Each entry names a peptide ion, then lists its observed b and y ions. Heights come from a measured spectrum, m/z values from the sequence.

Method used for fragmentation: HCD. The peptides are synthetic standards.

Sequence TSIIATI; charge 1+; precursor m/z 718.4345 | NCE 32
132.102|1.79[y1] 189.087|21.42[b2] 233.150|28.56[y2] 302.171|100.00[b3] 304.187|7.14[y3]
415.255|35.72[b4] 417.271|3.57[y4] 486.292|8.93[b5] 587.340|5.36[b6]

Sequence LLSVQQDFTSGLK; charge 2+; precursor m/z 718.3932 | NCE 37
147.113|24.00[y1] 227.175|100.00[b2] 260.197|10.00[y2] 314.207|42.99[b3] 317.218|31.01[y3]
404.250|60.01[y4] 413.276|2.00[b4] 505.298|56.98[y5] 512.259|2.00[y9^2] 652.366|50.00[y6]
767.393|48.00[y7] 895.452|38.99[y8] 1023.511|30.00[y9] 1122.579|12.00[y10] 1209.611|34.01[y11]
1322.695|3.00[y12]

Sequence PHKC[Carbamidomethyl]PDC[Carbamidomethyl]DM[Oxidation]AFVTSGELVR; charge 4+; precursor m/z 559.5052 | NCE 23
175.119|4.00[y1] 235.119|4.00[b2] 274.187|6.00[y2] 330.687|10.00[y6^2] 381.211|24.00[y7^2]
386.477|10.00[b9^3] 387.271|13.00[y3] 410.156|7.00[b10^3] 430.745|2.00[y8^2] 459.179|10.00[b11^3]
492.202|3.00[b12^3] 505.695|2.00[b8^2] 516.314|12.00[y4] 525.884|24.00[b13^3] 573.336|56.98[y5]
579.212|13.00[b9^2] 614.731|100.00[b10^2] 660.367|58.01[y6] 688.265|89.99[b11^2] 737.799|58.01[b12^2]
761.415|73.00[y7] 788.323|10.00[b13^2] 831.839|3.00[b14^2] 860.484|16.00[y8] 924.871|4.00[b16^2]

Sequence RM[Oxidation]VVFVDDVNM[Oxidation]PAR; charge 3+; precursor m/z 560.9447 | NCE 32
175.119|12.00[y1] 246.156|2.00[y2] 251.644|7.00[b4^2] 302.647|6.00[y5^2] 304.144|2.00[b2]
325.178|4.00[b5^2] 343.209|48.00[y3] 352.181|1.00[y6^2] 374.712|3.00[b6^2] 403.212|10.00[b3]
489.739|1.00[b8^2] 490.244|21.00[y4] 502.281|50.98[b4] 539.273|2.00[b9^2] 596.295|1.00[b10^2]
604.287|68.99[y5] 649.349|100.00[b5] 669.813|2.00[b11^2] 703.356|12.00[y6] 748.417|16.00[b6]
818.383|12.00[y7] 863.444|8.00[b7] 933.409|31.01[y8] 978.471|50.98[b8] 1032.478|2.00[y9]
1077.540|5.00[b9]

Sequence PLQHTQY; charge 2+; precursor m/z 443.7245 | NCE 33
182.081|73.00[y1] 211.144|52.98[b2] 238.634|34.01[b4^2] 289.158|48.00[b5^2] 310.140|15.00[y2]
339.203|100.00[b3] 353.188|39.99[b6^2] 411.187|12.00[y3] 476.262|50.98[b4] 548.246|52.00[y4]
577.309|32.01[b5] 676.305|14.00[y5] 705.368|10.00[b6] 789.389|33.01[y6]

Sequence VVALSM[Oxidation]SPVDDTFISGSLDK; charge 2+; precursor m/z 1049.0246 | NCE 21
147.113|7.29[y1] 199.144|14.59[b2] 270.181|55.22[b3] 375.224|13.54[y3] 383.265|35.42[b4]
462.256|9.38[y4] 470.297|19.79[b5] 519.277|30.20[y5] 606.309|100.00[y6] 617.333|35.42[b6]
697.346|2.08[y13^2] 704.365|58.35[b7] 719.393|26.05[y7] 740.862|2.08[y14^2] 801.417|2.08[b8]
814.380|4.17[y15^2] 857.896|27.08[y16^2] 866.462|15.62[y8] 900.486|13.54[b9] 914.438|53.12[y17^2]
949.956|81.25[y18^2] 967.509|11.46[y9] 999.490|5.21[y19^2] 1015.513|9.38[b10] 1082.536|12.50[y10]
1130.540|6.25[b11] 1197.563|19.79[y11] 1231.588|5.21[b12] 1296.632|4.17[y12] 1378.656|7.29[b13]
1393.685|76.03[y13] 1480.717|45.83[y14] 1491.740|17.71[b14] 1578.772|5.21[b15] 1627.752|15.62[y15]
1635.793|1.04[b16] 1714.784|31.25[y16] 1722.825|3.12[b17] 1827.868|2.08[y17] 1835.910|2.08[b18]
1898.905|2.08[y18] 1950.937|2.08[b19]

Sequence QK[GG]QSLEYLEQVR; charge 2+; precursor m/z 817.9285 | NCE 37
175.119|36.01[y1] 274.187|11.00[y2] 371.204|16.00[b2] 402.246|29.00[y3] 499.262|6.00[b3]
531.289|25.00[y4] 644.373|25.00[y5] 807.436|70.02[y6] 936.479|66.02[y7] 1049.563|39.99[y8]
1136.595|100.00[y9] 1264.653|77.00[y10]

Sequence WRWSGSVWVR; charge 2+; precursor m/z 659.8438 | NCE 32
175.119|100.00[y1] 274.187|6.02[y2] 343.188|30.13[b2] 460.267|6.02[y3] 523.254|4.82[b8^2]
566.804|12.05[y9^2] 616.299|4.82[b4] 646.367|6.02[y5] 703.389|13.26[y6] 760.353|8.44[b6]
790.421|28.91[y7] 859.421|39.77[b7] 976.500|100.00[y8] 1045.500|33.74[b8] 1144.569|28.91[b9]

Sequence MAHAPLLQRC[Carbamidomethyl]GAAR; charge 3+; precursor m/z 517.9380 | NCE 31
175.119|3.00[y1] 203.085|2.00[b2] 340.144|20.00[b3] 411.181|7.00[b4] 466.248|1.00[y8^2]
522.790|1.00[y9^2] 534.245|1.00[y5] 571.317|100.00[y10^2] 606.835|58.98[y11^2] 675.365|17.00[y12^2]
710.883|8.00[y13^2]